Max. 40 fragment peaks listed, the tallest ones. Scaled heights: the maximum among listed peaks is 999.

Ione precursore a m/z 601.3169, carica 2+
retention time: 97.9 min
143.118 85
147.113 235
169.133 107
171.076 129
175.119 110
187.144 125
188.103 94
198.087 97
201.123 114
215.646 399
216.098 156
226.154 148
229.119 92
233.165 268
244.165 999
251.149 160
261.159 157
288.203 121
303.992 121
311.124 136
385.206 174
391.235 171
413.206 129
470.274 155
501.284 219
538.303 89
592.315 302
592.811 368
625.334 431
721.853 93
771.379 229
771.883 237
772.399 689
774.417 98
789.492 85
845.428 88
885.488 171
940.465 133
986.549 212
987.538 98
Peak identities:
| m/z | ion |
|---|---|
| 147.11 | y1 |
| 244.17 | y2 |
| 391.24 | y3 |
| 538.30 | y4 |
| 625.33 | y5 |
| 772.40 | y6 |
| 885.49 | y7 |
| 216.10 | b2 |
| 226.15 | y2-H2O |
| 198.09 | b2-H2O |
| 413.21 | b4-NH3 |
| 940.47 | b8-H2O |
| 188.10 | a2 |
| 592.32 | precursor-H2O 2+ |
| 233.17 | LF-CO internal |
| 261.16 | LF internal |
Possible identities:
#1 QSTLFSFFPK, probability 0.99
Modified residues: none
Precursor mass error: +1.1 ppm
Matched intensity: 53%
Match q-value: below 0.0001
From protein: DNA mismatch repair protein (MSH6, A0AAA9SZP1)
Position in protein: 4-13
Organism: Bos taurus
Measured neutral mass: 1200.619 Da
Order taken from the database: Q1-S2

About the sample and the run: Organism of origin: Bos taurus. Peptides were produced with trypsin as the protease. Tandem mass spectra were obtained on Q Exactive by means of HCD fragmentation.